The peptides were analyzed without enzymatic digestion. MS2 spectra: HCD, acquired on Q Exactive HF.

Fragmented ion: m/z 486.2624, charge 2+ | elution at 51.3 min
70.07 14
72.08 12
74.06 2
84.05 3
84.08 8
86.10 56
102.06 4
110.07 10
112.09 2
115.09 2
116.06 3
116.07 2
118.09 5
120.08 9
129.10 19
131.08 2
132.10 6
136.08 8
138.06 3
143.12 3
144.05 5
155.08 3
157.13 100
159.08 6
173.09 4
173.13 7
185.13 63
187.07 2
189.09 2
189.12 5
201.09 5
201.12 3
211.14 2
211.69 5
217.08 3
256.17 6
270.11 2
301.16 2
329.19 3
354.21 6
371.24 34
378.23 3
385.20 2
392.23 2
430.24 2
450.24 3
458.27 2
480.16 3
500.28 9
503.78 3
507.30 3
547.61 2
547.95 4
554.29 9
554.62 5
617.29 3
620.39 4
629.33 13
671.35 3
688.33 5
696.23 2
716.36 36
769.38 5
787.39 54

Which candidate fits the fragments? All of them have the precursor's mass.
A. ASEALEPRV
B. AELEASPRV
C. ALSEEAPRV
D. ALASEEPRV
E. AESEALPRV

D fits best. The b and y ion matches total 4 for A, 4 for B, 4 for C, 8 for D and 3 for E.

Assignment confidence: 0.99
Identified fragments:
  157.13 a2
  185.13 b2
  86.10 imm L/I
  787.39 y7
  716.36 y6
  371.24 y3
  70.07 imm P
  629.33 y5
  72.08 imm V
  500.28 y4
  159.08 internal AS
  256.17 b3
  354.21 y3-NH3
  769.38 y7-H2O
  118.09 y1
  102.06 imm E
  217.08 internal SE
  84.05 imm E-H2O
  131.08 internal AS-CO
  385.20 y7-H2O²⁺
  189.09 internal SE-CO
  112.09 imm R-NH3